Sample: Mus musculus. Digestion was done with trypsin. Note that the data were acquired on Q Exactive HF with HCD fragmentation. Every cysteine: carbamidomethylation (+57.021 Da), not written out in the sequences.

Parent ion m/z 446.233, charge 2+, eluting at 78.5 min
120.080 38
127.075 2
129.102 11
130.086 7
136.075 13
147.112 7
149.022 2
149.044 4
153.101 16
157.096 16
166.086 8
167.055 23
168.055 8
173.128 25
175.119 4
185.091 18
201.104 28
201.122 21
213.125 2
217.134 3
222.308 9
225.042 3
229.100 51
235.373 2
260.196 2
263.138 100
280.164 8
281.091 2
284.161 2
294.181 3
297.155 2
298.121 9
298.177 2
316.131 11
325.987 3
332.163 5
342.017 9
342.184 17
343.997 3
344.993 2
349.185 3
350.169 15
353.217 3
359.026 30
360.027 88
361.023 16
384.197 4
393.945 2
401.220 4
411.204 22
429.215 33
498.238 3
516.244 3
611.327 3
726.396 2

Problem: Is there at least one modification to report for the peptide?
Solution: Nope.

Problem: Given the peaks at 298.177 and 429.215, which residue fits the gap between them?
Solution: The gap amounts to 131.038; the matching residue is methionine (M) at residue mass 131.040.

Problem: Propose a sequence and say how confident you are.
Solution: ISPMLSPF (confidence 0.99)

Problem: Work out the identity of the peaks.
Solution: 120.080 = Imm-F | 166.086 = y1 | 173.128 = a2 | 201.122 = b2 | 263.138 = y2 | 280.164 = b3-H2O | 298.121 = SPM-H2O internal | 298.177 = b3 | 316.131 = SPM internal | 332.163 = y3-H2O | 342.184 = PML internal | 350.169 = y3 | 401.220 = a4 | 411.204 = b4-H2O | 429.215 = b4 | 611.327 = b6-H2O

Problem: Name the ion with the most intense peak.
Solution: Ion: y2. m/z: 263.138. Corresponds to the last 2 residues (PF), charge 1+.

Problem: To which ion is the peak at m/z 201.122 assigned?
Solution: That peak, m/z 201.122, is b2: the first 2 residues (IS), charge 1+.

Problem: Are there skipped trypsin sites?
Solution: None present.